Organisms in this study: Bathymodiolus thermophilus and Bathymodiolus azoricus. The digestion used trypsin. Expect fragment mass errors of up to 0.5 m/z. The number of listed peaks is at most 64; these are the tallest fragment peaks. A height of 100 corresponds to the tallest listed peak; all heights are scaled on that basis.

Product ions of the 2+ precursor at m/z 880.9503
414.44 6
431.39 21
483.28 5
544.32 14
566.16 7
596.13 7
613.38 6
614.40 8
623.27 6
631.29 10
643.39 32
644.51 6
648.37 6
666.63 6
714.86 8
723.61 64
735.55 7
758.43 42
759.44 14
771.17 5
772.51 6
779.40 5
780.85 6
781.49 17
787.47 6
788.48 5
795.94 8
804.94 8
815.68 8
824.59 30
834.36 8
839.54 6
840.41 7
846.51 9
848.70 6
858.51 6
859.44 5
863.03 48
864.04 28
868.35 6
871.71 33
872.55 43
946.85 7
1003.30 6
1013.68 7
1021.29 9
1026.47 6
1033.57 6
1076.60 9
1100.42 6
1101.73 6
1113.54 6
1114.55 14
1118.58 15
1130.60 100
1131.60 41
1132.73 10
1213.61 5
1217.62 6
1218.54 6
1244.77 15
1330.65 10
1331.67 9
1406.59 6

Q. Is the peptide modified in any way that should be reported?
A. The answer is no.

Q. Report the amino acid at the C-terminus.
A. The residue is arginine (R).

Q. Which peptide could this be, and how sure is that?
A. ISDNSNPFKDVIGAQR
Estimated confidence: very high

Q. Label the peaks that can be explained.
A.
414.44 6 unknown
431.39 21 y4
483.28 5 unknown
544.32 14 y5
566.16 7 unknown
596.13 7 unknown
613.38 6 b6-H2O
614.40 8 unknown
623.27 6 unknown
631.29 10 b6
643.39 32 y6
644.51 6 y6 iso1
648.37 6 unknown
666.63 6 unknown
714.86 8 unknown
723.61 64 y13^2+
735.55 7 unknown
758.43 42 y7
759.44 14 y7 iso1
771.17 5 unknown
772.51 6 unknown
779.40 5 unknown
780.85 6 y14^2+
781.49 17 unknown
787.47 6 unknown
788.48 5 unknown
795.94 8 unknown
804.94 8 unknown
815.68 8 unknown
824.59 30 y15^2+
834.36 8 unknown
839.54 6 unknown
840.41 7 unknown
846.51 9 unknown
848.70 6 unknown
858.51 6 b8-NH3
859.44 5 unknown
863.03 48 unknown
864.04 28 unknown
868.35 6 unknown
871.71 33 p-H2O^2+
872.55 43 unknown
946.85 7 unknown
1003.30 6 unknown
1013.68 7 unknown
1021.29 9 unknown
1026.47 6 unknown
1033.57 6 y9
1076.60 9 unknown
1100.42 6 b10-H2O
1101.73 6 unknown
1113.54 6 y10-NH3
1114.55 14 unknown
1118.58 15 b10
1130.60 100 y10
1131.60 41 y10 iso1
1132.73 10 unknown
1213.61 5 unknown
1217.62 6 b11
1218.54 6 b11 iso1
1244.77 15 y11
1330.65 10 b12
1331.67 9 y12
1406.59 6 unknown

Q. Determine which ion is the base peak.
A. m/z 1130.60 is labelled y10, which refers to the last 10 residues (PFKDVIGAQR), charge 1+.

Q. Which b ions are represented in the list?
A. b6, b10, b11 and b12.

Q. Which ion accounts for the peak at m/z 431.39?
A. m/z 431.39 is labelled y4, which refers to the last 4 residues (GAQR), charge 1+.